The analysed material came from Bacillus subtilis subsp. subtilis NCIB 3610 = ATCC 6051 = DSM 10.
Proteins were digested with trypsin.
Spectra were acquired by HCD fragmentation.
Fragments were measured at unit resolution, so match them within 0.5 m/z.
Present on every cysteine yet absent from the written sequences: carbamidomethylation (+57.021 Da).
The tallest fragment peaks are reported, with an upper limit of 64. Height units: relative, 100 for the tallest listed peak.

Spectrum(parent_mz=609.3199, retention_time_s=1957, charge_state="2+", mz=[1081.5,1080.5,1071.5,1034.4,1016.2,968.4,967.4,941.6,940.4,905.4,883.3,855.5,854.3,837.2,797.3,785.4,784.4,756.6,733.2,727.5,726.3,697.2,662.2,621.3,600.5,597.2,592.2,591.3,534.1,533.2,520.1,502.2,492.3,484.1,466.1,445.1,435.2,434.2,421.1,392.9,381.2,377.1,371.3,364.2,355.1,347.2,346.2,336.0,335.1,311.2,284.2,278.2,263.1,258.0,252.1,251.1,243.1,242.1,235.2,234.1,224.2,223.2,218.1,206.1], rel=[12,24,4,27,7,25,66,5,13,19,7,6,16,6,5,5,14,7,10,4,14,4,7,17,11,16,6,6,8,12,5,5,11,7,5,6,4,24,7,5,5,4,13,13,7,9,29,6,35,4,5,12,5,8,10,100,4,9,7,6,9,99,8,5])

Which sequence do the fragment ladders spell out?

Precursor m/z 609.3199 at 2+ works out to 1216.625 Da neutral mass.

y ions: C-terminus first, starting mass water plus a proton (19.018):
y2 278.2: +259.2 = maybe C(+57.02) + V, or K/Q + M; order not shown
y3 335.1: +56.9 = G
y4 434.2: +99.1 = V
y5 597.2: +163.0 = Y
y6 726.3: +129.1 = E
y7 854.3: +128.0 = K/Q
y8 967.4: +113.1 = L/I
y9 1080.5: +113.1 = L/I
MH+ - last y ion: 137.1 = H

b ladder as read from the N-terminus, with a proton (1.007) as the base:
b2 251.1: +250.1 = maybe H + L/I, or S + Y; order not shown
b3 364.2: +113.1 = L/I
b4 492.3: +128.1 = K/Q
b5 621.3: +129.0 = E
b6 784.4: +163.1 = Y
b7 883.3: +98.9 = V
b8 940.4: +57.1 = G
b9 1071.5: +131.1 = M
Interval from the last b ion to the full peptide (MH+ less H2O): 128.1 = K/Q

Peptide match HLLQEYVGMK; calc. mass 1216.627 Da. The mass differences alone cannot distinguish L from I or K from Q.

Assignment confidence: 99%
Marked peaks:
a_2 223.2
b_2-17 234.1
b_2 251.1
y_2 278.2
y_3 335.1
b_3-18 346.2
b_3 364.2
y_4 434.2
y_4 isotope 435.2
b_4 492.3
y_5 597.2
prec-18(2+) 600.5
b_5 621.3
y_6 726.3
b_6 784.4
b_6 isotope 785.4
y_7 854.3
b_7 883.3
b_8 940.4
b_8 isotope 941.6
y_8 967.4
y_8 isotope 968.4
b_9 1071.5
y_9 1080.5
y_9 isotope 1081.5